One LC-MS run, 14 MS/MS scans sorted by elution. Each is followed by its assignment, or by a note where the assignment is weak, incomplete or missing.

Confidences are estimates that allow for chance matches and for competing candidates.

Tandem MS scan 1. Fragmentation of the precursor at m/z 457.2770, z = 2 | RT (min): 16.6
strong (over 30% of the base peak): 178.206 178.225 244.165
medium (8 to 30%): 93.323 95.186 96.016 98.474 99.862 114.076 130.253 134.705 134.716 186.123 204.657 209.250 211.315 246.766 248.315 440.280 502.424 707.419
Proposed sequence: not identified
Measured neutral mass: 912.539 Da

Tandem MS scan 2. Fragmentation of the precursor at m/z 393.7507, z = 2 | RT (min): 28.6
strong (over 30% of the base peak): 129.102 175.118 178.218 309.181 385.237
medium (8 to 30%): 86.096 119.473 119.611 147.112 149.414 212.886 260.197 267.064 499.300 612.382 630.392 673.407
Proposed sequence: unassigned
Measured neutral mass: 785.487 Da

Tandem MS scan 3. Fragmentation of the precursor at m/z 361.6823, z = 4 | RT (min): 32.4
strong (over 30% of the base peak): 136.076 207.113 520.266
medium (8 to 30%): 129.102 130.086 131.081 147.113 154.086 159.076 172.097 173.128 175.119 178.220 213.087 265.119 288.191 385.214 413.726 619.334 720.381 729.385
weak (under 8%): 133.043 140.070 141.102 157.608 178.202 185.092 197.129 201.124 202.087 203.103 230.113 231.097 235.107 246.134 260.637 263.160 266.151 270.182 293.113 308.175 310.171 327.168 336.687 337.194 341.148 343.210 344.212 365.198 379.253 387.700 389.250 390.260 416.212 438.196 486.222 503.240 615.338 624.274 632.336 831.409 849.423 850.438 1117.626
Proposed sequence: no reliable match
Measured neutral mass: 1442.700 Da

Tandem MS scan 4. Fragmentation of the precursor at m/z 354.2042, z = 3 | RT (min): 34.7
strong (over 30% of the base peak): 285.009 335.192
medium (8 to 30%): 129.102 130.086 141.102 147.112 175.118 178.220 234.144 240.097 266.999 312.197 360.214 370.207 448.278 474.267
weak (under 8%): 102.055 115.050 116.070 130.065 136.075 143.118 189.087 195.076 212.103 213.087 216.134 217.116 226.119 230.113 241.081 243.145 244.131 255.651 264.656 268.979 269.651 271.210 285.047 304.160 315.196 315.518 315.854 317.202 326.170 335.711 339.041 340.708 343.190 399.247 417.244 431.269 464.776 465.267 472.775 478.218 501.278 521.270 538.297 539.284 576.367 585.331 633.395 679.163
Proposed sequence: no confident match
Measured neutral mass: 1059.591 Da

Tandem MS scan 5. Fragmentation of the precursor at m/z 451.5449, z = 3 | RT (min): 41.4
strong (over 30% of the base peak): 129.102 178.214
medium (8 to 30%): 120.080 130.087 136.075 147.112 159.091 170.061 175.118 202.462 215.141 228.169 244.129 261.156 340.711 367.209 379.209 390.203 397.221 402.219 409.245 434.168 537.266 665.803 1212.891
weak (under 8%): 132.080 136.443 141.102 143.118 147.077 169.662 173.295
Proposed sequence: unidentified
Measured neutral mass: 1351.613 Da

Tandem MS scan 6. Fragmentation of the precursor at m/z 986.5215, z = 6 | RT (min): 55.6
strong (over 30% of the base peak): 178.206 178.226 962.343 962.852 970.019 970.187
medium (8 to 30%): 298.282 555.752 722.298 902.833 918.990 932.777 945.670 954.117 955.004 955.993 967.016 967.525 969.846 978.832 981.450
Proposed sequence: no peptide assigned
Measured neutral mass: 5913.085 Da

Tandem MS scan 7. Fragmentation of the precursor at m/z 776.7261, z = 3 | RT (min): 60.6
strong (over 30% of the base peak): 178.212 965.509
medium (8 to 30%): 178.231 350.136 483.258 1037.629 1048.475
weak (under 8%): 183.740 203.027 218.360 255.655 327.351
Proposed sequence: AYDAVAK[GG]C[Carbamidomethyl]SLAVPQDEHVIK - toss-up, 60%
Measured neutral mass: 2327.156 Da
Assigned peaks: {"b3": 350.14, "y8^2": 483.26, "y8": 965.51}

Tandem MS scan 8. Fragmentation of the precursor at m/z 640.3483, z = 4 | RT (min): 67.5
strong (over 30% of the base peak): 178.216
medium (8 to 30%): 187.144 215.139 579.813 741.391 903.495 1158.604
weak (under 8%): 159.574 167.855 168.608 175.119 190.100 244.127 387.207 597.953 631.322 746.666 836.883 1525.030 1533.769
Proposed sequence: not identified
Measured neutral mass: 2557.364 Da

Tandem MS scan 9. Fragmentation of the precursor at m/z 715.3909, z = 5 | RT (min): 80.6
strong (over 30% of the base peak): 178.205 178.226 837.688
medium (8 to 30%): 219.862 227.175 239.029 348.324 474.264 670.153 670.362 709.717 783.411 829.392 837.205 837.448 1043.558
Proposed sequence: none found
Measured neutral mass: 3571.918 Da

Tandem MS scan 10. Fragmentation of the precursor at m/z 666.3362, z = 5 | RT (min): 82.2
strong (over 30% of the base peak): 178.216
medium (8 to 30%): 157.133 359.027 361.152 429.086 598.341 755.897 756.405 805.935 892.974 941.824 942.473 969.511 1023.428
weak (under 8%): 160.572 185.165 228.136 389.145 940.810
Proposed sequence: no confident match
Measured neutral mass: 3326.645 Da

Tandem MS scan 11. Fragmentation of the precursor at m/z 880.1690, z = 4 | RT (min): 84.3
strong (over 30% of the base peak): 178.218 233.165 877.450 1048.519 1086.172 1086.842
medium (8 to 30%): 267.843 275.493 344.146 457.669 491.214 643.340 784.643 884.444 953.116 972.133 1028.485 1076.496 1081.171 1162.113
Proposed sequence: unassigned
Measured neutral mass: 3516.647 Da

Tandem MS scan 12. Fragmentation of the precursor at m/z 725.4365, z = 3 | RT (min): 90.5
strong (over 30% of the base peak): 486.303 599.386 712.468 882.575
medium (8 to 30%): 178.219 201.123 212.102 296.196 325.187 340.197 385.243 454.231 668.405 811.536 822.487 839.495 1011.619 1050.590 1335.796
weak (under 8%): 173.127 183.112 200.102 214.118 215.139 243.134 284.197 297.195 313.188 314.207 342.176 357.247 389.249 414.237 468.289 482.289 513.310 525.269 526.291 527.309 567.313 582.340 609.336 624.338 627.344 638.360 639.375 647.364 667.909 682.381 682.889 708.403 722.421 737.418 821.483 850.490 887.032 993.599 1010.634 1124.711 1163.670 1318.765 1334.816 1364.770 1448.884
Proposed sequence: unidentified
Measured neutral mass: 2173.288 Da

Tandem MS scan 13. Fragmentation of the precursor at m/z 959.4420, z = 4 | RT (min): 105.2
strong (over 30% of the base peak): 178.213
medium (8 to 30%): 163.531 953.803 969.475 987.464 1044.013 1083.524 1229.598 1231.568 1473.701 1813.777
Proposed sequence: ATDGSLQSEDWALNMEIC[Carbamidomethyl]DIINETEEGPK[GG]DALR - toss-up, 60%
Measured neutral mass: 3833.739 Da
Assigned peaks: {"y16^2": 987.46, "y17^2": 1044.01, "y10": 1229.60, "y24^2": 1473.70}

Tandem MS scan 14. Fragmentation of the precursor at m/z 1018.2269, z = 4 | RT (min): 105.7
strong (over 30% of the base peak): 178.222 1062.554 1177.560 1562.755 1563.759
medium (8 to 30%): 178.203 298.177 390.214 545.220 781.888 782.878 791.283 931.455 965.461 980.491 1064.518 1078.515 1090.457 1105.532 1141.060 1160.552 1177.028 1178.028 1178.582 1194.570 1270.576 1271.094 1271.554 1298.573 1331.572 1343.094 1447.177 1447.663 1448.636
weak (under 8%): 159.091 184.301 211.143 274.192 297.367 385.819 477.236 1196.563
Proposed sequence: no peptide assigned
Measured neutral mass: 4068.878 Da

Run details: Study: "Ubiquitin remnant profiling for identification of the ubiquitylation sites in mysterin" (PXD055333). organism=Homo sapiens. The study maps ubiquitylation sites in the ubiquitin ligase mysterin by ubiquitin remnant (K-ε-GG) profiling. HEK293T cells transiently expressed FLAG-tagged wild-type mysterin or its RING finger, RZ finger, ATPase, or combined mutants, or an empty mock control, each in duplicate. Sample conditions: strain: HEK293T; material: cells; genotype: mysterin wild type overexpression; extract: K-ε-GG ubiquitin remnant peptide enrichment. The proteins had been digested by trypsin. Recorded with HCD fragmentation (instrument: Orbitrap Fusion Lumos).